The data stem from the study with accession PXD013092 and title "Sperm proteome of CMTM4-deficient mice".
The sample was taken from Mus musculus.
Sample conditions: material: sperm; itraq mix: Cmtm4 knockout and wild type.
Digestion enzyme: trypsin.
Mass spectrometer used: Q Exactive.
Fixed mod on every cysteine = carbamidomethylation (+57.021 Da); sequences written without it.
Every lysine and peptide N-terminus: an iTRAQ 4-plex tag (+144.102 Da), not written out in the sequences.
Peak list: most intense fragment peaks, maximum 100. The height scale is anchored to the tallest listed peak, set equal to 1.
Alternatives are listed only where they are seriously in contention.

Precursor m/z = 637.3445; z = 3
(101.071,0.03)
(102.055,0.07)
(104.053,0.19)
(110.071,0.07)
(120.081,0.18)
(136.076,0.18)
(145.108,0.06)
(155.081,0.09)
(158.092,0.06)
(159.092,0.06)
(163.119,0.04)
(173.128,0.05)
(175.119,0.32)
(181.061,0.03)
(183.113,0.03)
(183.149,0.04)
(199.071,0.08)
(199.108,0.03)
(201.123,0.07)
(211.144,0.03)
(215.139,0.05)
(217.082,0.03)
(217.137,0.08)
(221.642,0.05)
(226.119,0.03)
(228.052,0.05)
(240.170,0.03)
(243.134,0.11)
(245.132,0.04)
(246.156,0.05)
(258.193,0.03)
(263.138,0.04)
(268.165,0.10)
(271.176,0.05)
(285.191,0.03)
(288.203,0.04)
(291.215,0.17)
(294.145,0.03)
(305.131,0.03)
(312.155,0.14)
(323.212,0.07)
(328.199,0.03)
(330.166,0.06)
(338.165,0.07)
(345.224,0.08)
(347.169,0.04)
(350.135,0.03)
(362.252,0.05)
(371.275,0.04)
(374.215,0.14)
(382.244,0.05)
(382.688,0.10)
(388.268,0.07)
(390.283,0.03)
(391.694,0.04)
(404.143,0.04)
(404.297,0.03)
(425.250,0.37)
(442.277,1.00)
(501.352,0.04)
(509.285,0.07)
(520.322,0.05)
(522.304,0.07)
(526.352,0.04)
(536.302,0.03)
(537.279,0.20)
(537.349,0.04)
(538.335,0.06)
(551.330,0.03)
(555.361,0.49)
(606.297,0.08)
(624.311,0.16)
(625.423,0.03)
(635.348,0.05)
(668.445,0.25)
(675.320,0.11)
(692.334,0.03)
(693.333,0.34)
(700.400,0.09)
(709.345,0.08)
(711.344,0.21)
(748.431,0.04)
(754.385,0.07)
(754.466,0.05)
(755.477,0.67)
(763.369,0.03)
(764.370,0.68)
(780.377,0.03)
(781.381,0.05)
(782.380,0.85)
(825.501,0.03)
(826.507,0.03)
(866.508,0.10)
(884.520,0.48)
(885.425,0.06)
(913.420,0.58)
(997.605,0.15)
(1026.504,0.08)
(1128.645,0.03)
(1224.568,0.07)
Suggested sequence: TQYSSAMLESLLPGIR
Conf.: 99%
Competing matches: none found
PTMs: only the fixed ones
Formula: C81[13C]3H140N21[15N]O26S
Theoretical neutral mass: 1909.0101 Da
Protein: Puromycin-sensitive aminopeptidase (Npepps, Q11011)
Position in protein: 592-607
Precursor neutral mass: 1909.012 Da
Stretches of unproven order: none
Assigned peaks: 101.071 = imm(Q); 102.055 = imm(E); 104.053 = imm(M); 136.076 = imm(Y); 145.108 = whole tag; 155.081 = PG internal; 158.092 = y1-NH3; 173.128 = SL-CO internal; 175.119 = y1; 183.113 = SL-H2O internal; 183.149 = LP-CO internal; 199.071 = ES-H2O internal; 201.123 = SL internal; 211.144 = LP internal; 215.139 = LE-CO internal; 217.082 = ES internal; 217.137 = ML-CO internal; 221.642 = y4++; 243.134 = LE internal; 245.132 = ML internal; 246.156 = b1; 268.165 = LPG internal; 271.176 = y2-NH3; 288.203 = y2; 312.155 = LES-H2O internal; 328.199 = y3-NH3; 330.166 = LES internal; 345.224 = y3; 374.215 = b2; 425.250 = y4-NH3; 442.277 = y4; 509.285 = a3; 537.279 = b3; 538.335 = y5-NH3; 555.361 = y5; 606.297 = b4-H2O; 624.311 = b4; 635.348 = y12-NH3++; 668.445 = y6; 693.333 = b5-H2O; 711.344 = b5; 754.385 = a6; 755.477 = y7; 764.370 = b6-H2O; 782.380 = b6; 866.508 = y8-H2O; 884.520 = y8; 885.425 = a7; 913.420 = b7; 997.605 = y9; 1026.504 = b8; 1128.645 = y10; 1224.568 = b10-H2O